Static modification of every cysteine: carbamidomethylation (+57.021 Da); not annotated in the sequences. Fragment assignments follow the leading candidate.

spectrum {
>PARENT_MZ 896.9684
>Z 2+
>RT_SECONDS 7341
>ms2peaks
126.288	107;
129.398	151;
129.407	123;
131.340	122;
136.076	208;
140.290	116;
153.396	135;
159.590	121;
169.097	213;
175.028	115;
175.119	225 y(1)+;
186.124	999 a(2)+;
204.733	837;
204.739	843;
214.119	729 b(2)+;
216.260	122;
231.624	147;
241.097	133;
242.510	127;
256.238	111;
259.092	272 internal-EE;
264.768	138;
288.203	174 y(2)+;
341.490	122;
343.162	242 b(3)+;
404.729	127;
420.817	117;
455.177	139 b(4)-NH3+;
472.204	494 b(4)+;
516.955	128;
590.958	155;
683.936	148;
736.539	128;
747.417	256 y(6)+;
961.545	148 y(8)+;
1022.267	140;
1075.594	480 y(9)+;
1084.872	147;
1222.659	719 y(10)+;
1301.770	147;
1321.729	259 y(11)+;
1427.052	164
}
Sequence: NVEEVFNTITQMVLR, confident, 99%
Mods: none | Calculated monoisotopic mass: 1791.9189 Da | Matched intensity: 49% | Backbone bonds with an ion: 9 of 14 | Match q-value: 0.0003 | Order taken from the database: N1-V2, T8-I9, T10-V13

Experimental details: Protease used: trypsin. MS instrument: Q Exactive.